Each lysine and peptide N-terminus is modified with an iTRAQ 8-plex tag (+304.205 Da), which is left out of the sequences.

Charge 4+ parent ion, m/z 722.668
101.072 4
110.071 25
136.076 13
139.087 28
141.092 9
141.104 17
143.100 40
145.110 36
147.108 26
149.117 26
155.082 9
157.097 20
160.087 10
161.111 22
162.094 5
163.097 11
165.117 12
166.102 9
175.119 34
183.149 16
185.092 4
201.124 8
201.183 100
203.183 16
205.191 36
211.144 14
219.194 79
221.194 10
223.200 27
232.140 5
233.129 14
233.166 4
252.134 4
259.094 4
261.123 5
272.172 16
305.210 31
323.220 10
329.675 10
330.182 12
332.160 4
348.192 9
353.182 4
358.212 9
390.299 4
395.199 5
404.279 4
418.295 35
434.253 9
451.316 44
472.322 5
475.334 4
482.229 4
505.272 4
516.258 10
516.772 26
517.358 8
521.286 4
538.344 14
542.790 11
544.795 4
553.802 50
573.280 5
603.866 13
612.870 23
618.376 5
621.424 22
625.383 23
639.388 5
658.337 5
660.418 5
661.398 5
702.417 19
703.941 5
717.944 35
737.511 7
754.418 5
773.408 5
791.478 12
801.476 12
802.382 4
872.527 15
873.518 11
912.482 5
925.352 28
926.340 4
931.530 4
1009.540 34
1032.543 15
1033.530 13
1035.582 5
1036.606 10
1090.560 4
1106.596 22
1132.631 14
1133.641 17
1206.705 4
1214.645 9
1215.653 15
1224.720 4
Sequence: KVAESTPIFLSPPGTESSK [0.99]
Elemental formula: C109[13C]21H215N30[15N]3O39; Theoretical neutral mass: 2886.6471 Da; Cleavages seen: 12 of 18; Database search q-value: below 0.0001; Measured neutral mass: 2886.643 Da
Peak assignments:
451.316  y1
538.344  y2
625.383  y3
754.418  y4
912.482  y6
1009.540  y7
505.272  y7++
1106.596  y8
553.802  y8++
737.511  b1
1224.720  b6
612.870  b6++
661.398  b7++
717.944  b8++
791.478  b9++
544.795  y8-H2O++
603.866  b6-H2O++
931.530  b12-NH3++
252.134  int(PPG)
330.182  int(FLS-H2O)
348.192  int(FLS)
353.182  int(PPGT)
358.212  int(PIF)
305.210  tag ion

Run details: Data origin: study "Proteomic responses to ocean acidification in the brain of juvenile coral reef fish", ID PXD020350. Sample organism: Acanthochromis polyacanthus. Conditions of this sample: material: whole brain; time: juvenile, 5 weeks old; extract: protein, tryptic peptides, SCX fractionated; mixed channels: control and elevated CO2 (short-term, long-term, inter-generational) for sensitive and tolerant parental phenotypes. The peptides come from proteins digested with trypsin. MS used: Q Exactive HF.